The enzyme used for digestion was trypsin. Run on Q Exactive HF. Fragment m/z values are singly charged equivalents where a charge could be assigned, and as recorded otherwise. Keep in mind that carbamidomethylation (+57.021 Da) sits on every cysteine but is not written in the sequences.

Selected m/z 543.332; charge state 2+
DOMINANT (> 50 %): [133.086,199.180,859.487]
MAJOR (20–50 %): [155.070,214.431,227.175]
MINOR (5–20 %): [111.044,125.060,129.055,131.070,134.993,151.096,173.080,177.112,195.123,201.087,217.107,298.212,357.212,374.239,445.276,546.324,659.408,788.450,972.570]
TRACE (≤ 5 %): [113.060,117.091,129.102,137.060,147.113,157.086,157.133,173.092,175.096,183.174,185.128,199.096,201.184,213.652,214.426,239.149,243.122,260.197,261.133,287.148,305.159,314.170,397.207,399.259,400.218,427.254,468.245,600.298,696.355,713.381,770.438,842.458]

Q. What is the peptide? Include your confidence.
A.
1. IIAELTANLK	99%

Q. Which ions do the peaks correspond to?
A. 129.102 = y1-18, 147.113 = y1, 157.133 = int IA-28, 173.092 = int TA, 185.128 = int IA, 199.180 = a2, 201.087 = int AE, 227.175 = b2, 260.197 = y2, 298.212 = b3, 314.170 = int IAE, 357.212 = y3-17, 374.239 = y3, 399.259 = a4, 400.218 = int LTAN, 427.254 = b4, 445.276 = y4, 546.324 = y5, 659.408 = y6, 770.438 = y7-18, 788.450 = y7, 842.458 = y8-17, 859.487 = y8, 972.570 = y9

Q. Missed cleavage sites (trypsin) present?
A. Count: 0.

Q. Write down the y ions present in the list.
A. y1, y2, y3, y4, y5, y6, y7, y8 and y9.